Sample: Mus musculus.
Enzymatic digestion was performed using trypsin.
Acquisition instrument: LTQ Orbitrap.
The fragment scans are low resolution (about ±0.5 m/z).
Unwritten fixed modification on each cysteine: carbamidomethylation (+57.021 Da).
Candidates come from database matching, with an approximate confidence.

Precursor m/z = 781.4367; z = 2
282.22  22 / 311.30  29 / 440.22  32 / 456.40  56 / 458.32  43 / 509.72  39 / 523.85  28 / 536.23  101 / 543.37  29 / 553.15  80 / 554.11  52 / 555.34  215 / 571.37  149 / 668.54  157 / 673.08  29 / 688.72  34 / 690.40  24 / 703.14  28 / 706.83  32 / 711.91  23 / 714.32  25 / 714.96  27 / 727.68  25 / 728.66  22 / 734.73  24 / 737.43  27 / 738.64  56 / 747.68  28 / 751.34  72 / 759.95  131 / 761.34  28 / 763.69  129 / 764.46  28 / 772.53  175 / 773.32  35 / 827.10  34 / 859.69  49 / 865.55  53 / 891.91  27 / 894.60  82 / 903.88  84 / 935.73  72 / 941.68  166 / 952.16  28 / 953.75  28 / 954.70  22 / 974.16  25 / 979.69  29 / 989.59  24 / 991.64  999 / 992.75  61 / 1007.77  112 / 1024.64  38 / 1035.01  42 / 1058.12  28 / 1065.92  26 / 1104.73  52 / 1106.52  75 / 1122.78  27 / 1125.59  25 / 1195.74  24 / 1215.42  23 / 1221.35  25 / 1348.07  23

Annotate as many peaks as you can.
456.40 is y3 | 555.34 is y4 | 991.64 is y8 | 1104.73 is y9 | 458.32 is b4 | 571.37 is b5 | 1007.77 is b9 | 440.22 is b4-H2O | 989.59 is b9-H2O | 543.37 is a5 | 979.69 is a9 | 668.54 is y5 or b6 | 894.60 is y7 or b8 | 772.53 is precursor-H2O++ | 992.75 is y8 M+1

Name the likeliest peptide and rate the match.
LTDQLPLIIVCDR[+6.0201]
ID confidence: 0.99

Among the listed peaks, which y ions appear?
y3, y4, y8 and y9.